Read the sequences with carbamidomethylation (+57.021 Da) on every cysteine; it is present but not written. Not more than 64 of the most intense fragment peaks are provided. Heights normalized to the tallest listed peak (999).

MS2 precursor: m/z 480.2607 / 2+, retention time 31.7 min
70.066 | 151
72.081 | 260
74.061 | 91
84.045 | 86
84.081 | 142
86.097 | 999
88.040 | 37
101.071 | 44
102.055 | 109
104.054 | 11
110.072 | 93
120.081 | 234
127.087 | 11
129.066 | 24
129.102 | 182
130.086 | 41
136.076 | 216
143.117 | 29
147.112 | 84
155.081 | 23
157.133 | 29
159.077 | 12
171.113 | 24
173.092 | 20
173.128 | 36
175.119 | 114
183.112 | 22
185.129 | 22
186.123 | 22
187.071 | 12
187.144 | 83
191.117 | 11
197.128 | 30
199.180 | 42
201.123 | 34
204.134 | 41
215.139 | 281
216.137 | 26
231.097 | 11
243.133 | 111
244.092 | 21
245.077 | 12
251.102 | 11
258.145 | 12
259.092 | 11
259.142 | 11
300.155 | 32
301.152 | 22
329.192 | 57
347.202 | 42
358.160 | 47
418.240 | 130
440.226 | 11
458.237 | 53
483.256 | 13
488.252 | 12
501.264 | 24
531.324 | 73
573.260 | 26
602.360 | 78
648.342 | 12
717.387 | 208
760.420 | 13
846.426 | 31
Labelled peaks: imm(T) at 74.06 | imm(E-H2O) at 84.05 | imm(L/I) at 86.10 | imm(D) at 88.04 | imm(E) at 102.06 | internal AT-H2O at 155.08 | internal AL-CO at 157.13 | internal DA-CO at 159.08 | internal AT at 173.09 | y1 at 175.12 | internal AL at 185.13 | internal DA at 187.07 | a2 at 215.14 | b2 at 243.13 | internal ED at 245.08 | y2-NH3 at 259.14 | internal DAL at 300.16 | y3-H2O at 329.19 | y3 at 347.20 | b3 at 358.16 | y4 at 418.24 | y5 at 531.32 | y6 at 602.36 | y7 at 717.39 | y8 at 846.43
Top candidate: LEDALAATR [high, 99%]
Modifications: none; Formula: C40H70N12O15; Calculated monoisotopic mass: 958.5084 Da; Error: -1.6 ppm; Share of listed intensity explained: 55%; Bond coverage: 7 of 8; Neutral mass: 958.507 Da; Stretches of unproven order: A7-T8

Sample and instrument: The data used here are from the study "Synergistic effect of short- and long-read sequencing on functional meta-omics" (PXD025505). Recorded for this sample: organism: human gut metagenome; material: feces; clinical group: healthy; extract: protein fraction from sequential DNA/RNA/protein extraction, in-gel tryptic digest. Digested with trypsin. Instrument | Q Exactive HF.